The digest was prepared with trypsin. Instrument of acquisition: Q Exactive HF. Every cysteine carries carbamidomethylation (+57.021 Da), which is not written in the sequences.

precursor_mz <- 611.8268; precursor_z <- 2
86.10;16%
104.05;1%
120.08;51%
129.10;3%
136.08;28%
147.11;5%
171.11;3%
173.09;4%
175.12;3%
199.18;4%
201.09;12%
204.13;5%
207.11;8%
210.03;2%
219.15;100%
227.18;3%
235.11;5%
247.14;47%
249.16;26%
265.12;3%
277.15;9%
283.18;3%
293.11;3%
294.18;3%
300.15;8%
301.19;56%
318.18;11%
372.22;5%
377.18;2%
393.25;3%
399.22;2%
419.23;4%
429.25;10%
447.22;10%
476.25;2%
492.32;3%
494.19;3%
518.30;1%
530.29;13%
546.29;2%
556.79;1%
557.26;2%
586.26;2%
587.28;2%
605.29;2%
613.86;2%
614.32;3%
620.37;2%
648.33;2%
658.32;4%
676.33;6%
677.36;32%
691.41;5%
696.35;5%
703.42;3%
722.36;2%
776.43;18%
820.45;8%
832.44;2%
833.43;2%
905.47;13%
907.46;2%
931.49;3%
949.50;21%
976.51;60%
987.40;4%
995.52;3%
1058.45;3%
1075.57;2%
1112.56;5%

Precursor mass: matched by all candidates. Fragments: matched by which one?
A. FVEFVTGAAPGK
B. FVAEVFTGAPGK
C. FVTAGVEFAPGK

Option B: FVAEVFTGAPGK. Matches (b and y ions) = 7 for A, 14 for B and 10 for C.

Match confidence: 99%
Assigned peaks:
a2: 219.15
y10: 976.51
y3: 301.19
immonium F: 120.08
b2: 247.14
y7: 677.36
y8: 776.43
y6: 530.29
y9: 905.47
int. AE: 201.09
b3: 318.18
b4: 447.22
y5: 429.25
int. VAE: 300.15
y4: 372.22
y1: 147.11
y2: 204.13
a4: 419.23
int. AE-28: 173.09
y3-18: 283.18
int. VA: 171.11
y1-18: 129.10
b5: 546.29
int. FTGA: 377.18
int. VAEV: 399.22
a5: 518.30